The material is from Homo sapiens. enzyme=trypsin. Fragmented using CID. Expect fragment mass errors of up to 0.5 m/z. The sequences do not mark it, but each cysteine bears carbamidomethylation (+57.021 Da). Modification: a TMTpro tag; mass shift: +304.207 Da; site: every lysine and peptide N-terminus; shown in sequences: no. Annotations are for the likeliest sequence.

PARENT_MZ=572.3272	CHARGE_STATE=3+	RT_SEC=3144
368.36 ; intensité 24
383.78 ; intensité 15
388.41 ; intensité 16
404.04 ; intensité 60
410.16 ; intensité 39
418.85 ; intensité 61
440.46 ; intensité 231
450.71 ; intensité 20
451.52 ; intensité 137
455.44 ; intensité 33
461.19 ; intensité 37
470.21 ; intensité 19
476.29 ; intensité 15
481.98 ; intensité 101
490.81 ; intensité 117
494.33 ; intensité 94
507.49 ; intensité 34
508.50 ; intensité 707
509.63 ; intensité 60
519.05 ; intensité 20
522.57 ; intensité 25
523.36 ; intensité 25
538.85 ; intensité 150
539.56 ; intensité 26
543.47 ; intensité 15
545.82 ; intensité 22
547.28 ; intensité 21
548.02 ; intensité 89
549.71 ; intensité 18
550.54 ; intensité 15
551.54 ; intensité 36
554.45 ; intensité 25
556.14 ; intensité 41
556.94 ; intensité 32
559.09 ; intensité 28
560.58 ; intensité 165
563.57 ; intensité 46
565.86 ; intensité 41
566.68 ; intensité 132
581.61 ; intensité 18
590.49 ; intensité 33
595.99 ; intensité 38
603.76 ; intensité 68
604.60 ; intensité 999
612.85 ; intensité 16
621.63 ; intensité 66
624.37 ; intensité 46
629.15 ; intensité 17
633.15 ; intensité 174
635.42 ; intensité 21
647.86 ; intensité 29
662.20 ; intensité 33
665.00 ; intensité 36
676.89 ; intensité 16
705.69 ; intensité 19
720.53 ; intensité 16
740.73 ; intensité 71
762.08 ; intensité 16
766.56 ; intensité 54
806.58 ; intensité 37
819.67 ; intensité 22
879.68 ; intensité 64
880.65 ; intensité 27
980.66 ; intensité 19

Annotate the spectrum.
451.52,y1 +K
508.50,y2 +G
621.63,y3 +L
635.42,b3 +SNE
766.56,b4 +M
879.68,b5 +I
440.46,b5++
980.66,b6 +T
490.81,b6++
548.02,b7++ +N
604.60,b8++ +L
633.15,b9++ +G
481.98,b6-H2O++
538.85,b7-H2O++
566.68,p-H2O+++
509.63,y2 isotope
880.65,b5 isotope

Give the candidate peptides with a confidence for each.
SNEMITNLGK
Estimated confidence: 99%